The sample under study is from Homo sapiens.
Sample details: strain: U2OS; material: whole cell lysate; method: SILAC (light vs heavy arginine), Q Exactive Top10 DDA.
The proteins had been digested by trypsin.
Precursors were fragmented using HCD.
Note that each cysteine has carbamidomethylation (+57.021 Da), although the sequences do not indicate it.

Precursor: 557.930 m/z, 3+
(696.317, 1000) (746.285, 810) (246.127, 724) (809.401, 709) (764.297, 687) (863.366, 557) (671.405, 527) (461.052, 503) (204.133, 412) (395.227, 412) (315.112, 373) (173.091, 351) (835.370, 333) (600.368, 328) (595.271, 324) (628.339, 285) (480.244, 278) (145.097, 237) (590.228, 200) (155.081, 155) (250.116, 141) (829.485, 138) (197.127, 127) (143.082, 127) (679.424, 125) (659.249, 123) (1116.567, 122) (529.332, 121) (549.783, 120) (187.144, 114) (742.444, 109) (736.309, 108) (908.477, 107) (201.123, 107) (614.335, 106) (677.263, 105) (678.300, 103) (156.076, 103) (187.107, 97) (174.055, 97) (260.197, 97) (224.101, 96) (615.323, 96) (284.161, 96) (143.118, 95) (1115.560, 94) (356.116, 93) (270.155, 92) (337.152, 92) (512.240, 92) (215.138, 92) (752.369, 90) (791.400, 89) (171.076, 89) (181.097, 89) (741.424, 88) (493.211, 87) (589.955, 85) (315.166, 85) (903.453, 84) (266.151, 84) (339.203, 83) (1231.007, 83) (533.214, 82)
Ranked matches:
#1 RESCGSSVLTDFEGK (0.90)
Modified residues: only the fixed ones; Elemental formula: C68H110N20O27S; Share of listed intensity explained: 46%; Bonds covered: 9 of 14; Protein: Zinc finger protein 185 (ZNF185, O15231); Position in protein: 463-477; Species: Homo sapiens; Precursor neutral mass: 1670.768 Da; Order not fixed by the main ion series: R1-C4, F12-E13, G14-K15
Identified fragments: 187.107 (y2-NH3), 187.144 (internal LT-CO), 197.127 (internal LT-H2O), 204.133 (y2), 215.138 (internal LT), 315.166 (y3-H2O), 480.244 (y4), 533.214 (b4), 590.228 (b5), 595.271 (y5), 659.249 (b6-H2O), 677.263 (b6), 678.300 (y6-H2O), 696.317 (y6), 746.285 (b7-H2O), 764.297 (b7), 809.401 (y7), 835.370 (a8), 863.366 (b8), 908.477 (y8)